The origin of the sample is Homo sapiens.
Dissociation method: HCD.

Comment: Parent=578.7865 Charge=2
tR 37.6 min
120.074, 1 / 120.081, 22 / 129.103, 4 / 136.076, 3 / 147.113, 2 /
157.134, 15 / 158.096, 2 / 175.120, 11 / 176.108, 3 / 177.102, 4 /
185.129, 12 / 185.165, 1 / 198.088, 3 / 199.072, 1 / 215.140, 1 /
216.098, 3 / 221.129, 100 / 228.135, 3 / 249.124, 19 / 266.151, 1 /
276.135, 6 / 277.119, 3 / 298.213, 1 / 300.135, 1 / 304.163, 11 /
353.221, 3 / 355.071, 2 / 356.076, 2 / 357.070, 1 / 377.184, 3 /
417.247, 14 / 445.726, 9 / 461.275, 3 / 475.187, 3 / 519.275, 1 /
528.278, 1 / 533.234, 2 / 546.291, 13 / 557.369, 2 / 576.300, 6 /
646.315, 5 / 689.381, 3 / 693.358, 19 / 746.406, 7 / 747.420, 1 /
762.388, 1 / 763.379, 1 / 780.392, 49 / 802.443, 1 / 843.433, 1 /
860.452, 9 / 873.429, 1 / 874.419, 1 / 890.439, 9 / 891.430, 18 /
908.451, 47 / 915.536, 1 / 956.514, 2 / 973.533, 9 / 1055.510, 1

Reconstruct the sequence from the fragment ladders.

The precursor is at m/z 578.7865, its charge is 2+, and its neutral mass is 1155.558 Da.

Here is the y series, read from the C-terminus and starting from water plus a proton (19.018):
y1 175.120: +156.102 = R
y2 304.163: +129.043 = E
y3 417.247: +113.084 = L/I
y4 546.291: +129.044 = E
y5 693.358: +147.067 = F
y6 780.392: +87.034 = S
y7 908.451: +128.059 = Q
y8 1055.510: +147.059 = F
Beyond the last y ion, up to the whole peptide (MH+): 101.06 = T

Beginning at a proton (1.007), read the b ions from the N-terminus:
b2 249.124: +248.117 = possibly F + T
b3 377.184: +128.060 = Q

Spectrum assigned to TFQSFEIER (calc. 1155.556 Da). The ladders do not distinguish L from I.

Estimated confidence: secure, 99%
Ions assigned:
120.081  immonium F
175.120  y(1)+
198.088  int QS-H2O
216.098  int QS
221.129  a(2)+
249.124  b(2)+
276.135  int FQ
277.119  int FE
304.163  y(2)+
377.184  b(3)+
417.247  y(3)+
445.726  y(7)-H2O++
528.278  y(4)-H2O+
546.291  y(4)+
693.358  y(5)+
762.388  y(6)-H2O+
780.392  y(6)+
890.439  y(7)-H2O+
891.430  y(7)-NH3+
908.451  y(7)+
1055.510  y(8)+